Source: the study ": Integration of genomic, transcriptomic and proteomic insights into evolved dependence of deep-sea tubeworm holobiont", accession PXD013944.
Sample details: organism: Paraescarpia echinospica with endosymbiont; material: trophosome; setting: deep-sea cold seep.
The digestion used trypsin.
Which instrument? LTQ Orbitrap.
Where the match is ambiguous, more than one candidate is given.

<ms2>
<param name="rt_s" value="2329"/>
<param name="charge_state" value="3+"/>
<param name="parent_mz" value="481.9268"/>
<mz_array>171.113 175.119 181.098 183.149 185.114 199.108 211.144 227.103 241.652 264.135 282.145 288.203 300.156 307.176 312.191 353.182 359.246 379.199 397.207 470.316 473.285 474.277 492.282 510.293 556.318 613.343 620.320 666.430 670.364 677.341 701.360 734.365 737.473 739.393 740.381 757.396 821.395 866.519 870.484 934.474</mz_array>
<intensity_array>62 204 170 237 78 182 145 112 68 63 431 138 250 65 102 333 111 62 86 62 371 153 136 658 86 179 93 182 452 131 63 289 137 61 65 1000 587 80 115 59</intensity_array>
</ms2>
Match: PTTPIISGGM(+15.99)NALR 99%
Monoisotopic mass: 1442.7551 Da
Error: +2.4 ppm
Intensity explained: 79%
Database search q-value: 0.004
Order not shown by the fragments: P1-T2, N11-A12
Fragment assignments: a2 (171.113) | y1 (175.119) | b2-H2O (181.098) | int(PI-CO) (183.149) | b2 (199.108) | int(PI) (211.144) | b3-H2O (282.145) | y2 (288.203) | b3 (300.156) | int(TPI) (312.191) | b4-H2O (379.199) | b4 (397.207) | y4 (473.285) | b5-H2O (492.282) | b5 (510.293) | y5-CH4SO (556.318) | y6-CH4SO (613.343) | y5 (620.320) | y7-CH4SO (670.364) | y6 (677.341) | y7 (734.365) | y8-CH4SO (757.396) | y8 (821.395) | y9-CH4SO (870.484) | y9 (934.474)